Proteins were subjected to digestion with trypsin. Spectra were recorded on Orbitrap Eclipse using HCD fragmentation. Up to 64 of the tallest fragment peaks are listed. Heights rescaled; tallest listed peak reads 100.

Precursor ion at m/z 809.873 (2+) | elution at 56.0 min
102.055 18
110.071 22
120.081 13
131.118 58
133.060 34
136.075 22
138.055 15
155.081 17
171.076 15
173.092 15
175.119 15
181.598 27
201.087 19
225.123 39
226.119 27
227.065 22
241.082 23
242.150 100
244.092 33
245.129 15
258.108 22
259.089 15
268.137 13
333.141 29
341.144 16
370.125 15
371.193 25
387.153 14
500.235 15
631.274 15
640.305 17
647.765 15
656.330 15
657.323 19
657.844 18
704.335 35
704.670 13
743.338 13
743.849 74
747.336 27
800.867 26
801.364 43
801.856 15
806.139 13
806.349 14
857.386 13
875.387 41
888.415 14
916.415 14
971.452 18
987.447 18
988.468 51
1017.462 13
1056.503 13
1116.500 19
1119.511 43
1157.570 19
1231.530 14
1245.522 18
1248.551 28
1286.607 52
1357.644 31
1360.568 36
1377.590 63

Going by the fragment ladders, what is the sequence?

Since the precursor at m/z 809.873 has charge 2+, its neutral mass is 1617.731 Da.

y ladder (C-terminus first), start = water + proton (19.018):
y1 133.060: +114.042 = N
y3 333.141: +200.081 = a gap (could be A + E, in either order)
y ion 747.336: +414.195 = a gap, not read here
y ion 875.387: +128.051 = Q
y ion 988.468: +113.081 = L/I
y ion 1119.511: +131.043 = M
y ion 1248.551: +129.040 = E
y ion 1377.590: +129.039 = E
From the last y ion to the intact peptide (MH+): 241.15 = a gap (could be L/I + Q, in either order)

We read the b series from the N-terminus, starting from a proton (1.007):
b2 242.150: +241.143 = a gap (could be L/I + Q, in either order)
b3 371.193: +129.043 = E
b4 500.235: +129.042 = E
b5 631.274: +131.039 = M
b ion 1157.570: +526.296 = a gap, not read here
b ion 1286.607: +129.037 = E
b ion 1357.644: +71.037 = A
Spacing between the final b ion and MH+ minus water: 243.08 = a gap (could be D + Q, or E + N, or G + W, in either order)

Given the precursor mass, the b ion at 1157.570 and the y ion at 747.336 break bonds that are 285.16 apart: a gap (could be E + R, or V + W, in either order)
Given the precursor mass, the b ion at 1357.644 and the y ion at 133.060 break bonds that are 129.04 apart: E

Putting the steps together: [241.143 Da]EEMLQ[285.16 Da]EAEN. This is not a full sequence. L stands for leucine or isoleucine, which have the same mass.

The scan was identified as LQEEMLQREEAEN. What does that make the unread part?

- LQ: calculated 241.143, observed 241.143
- RE: calculated 285.144, observed 285.16
Calculated mass 1617.730 Da; observed 1617.731 Da.

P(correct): 0.99
Fragment annotation: 133.060 (y1); 333.141 (y3); 747.336 (y6); 875.387 (y7); 988.468 (y8); 1119.511 (y9); 1248.551 (y10); 1377.590 (y11); 242.150 (b2); 371.193 (b3); 500.235 (b4); 631.274 (b5); 1157.570 (b9); 1286.607 (b10); 1357.644 (b11); 743.849 (b12++); 244.092 (y2-H2O); 857.386 (y7-H2O); 971.452 (y8-NH3); 1231.530 (y10-NH3); 1360.568 (y11-NH3); 225.123 (b2-NH3); 800.867 (prec-H2O++); 801.364 (prec-NH3++); 173.092 (internal EA-CO); 201.087 (internal EA); 258.108 (internal QE); 387.153 (internal QEE); 102.055 (imm E)